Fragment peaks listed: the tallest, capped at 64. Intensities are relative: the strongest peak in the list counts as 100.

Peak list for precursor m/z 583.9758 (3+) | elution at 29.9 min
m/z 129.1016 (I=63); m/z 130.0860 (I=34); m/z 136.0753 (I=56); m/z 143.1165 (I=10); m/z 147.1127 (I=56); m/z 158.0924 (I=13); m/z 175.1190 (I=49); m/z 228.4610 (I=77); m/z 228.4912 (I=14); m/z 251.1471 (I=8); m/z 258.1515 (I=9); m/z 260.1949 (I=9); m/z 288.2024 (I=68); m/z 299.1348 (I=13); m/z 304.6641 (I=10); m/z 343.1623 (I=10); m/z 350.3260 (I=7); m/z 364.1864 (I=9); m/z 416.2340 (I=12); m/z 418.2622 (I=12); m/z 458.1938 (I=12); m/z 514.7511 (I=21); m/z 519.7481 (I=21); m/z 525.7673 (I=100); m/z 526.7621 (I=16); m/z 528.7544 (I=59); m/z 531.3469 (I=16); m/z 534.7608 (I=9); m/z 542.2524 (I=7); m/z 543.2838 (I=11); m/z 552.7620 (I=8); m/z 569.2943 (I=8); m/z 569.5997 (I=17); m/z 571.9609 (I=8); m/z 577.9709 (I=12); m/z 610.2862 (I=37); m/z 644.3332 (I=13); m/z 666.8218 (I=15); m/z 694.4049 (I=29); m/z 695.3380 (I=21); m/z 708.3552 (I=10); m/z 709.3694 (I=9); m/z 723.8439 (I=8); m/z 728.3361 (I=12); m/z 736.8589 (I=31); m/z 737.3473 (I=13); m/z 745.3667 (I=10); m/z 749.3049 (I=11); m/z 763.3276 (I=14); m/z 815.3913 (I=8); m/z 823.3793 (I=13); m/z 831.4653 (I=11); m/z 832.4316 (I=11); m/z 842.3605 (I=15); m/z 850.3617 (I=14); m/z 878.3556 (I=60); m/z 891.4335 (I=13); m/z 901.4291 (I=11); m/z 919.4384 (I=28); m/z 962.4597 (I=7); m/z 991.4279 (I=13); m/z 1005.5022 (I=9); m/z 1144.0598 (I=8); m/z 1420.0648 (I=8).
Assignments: 147.1127 [y1 +K], 260.1949 [y2 +L], 418.2622 [y4 +GT], 531.3469 [y5 +L], 694.4049 [y6 +Y], 831.4653 [y7 +H], 416.2340 [y7²⁺], 258.1515 [b2 +RT], 543.2838 [b5 +PST], 644.3332 [b6 +T], 745.3667 [b7 +T], 919.4384 [b9 +SS], 528.7544 [b10²⁺ +H], 610.2862 [b11²⁺ +Y], 666.8218 [b12²⁺ +L], 695.3380 [b13²⁺ +G], 129.1016 [y1-H2O], 130.0860 [y1-NH3], 364.1864 [b7-H2O²⁺], 815.3913 [b8-NH3], 901.4291 [b9-H2O], 519.7481 [b10-H2O²⁺], 736.8589 [b14-H2O²⁺], 737.3473 [b14-NH3²⁺], 577.9709 [precursor-H2O³⁺], 136.0753 [Y immonium]
Rank 1: RTPSTTTSSHYLGTLK
Confidence: confident, 99%
Mods: none
Calculated mass: 1748.9057 Da
Mass error: -0.1 ppm
Matched intensity: 46%
Bonds covered: 11 of 15
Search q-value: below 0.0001
Protein's organism: Homo sapiens

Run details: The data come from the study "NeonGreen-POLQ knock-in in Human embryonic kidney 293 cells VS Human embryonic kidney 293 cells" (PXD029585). The material is from Homo sapiens. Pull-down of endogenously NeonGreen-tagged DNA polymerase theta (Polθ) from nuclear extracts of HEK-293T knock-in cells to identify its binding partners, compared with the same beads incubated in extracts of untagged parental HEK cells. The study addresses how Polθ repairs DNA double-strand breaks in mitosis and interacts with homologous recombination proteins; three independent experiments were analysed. Nuclear extracts (5 mg) immunoprecipitated with mNeonGreen-Trap magnetic agarose beads, on-bead trypsin/LysC digestion, C18 StageTip desalting; label-free nanoLC-MS/MS on Orbitrap Exploris 480. Sample details: strain: HEK-293T; material: nuclear extract; extract: mNeonGreen-Trap immunoprecipitation. Proteins were digested with trypsin. MS instrument: Orbitrap Exploris 480 | fragmentation: HCD.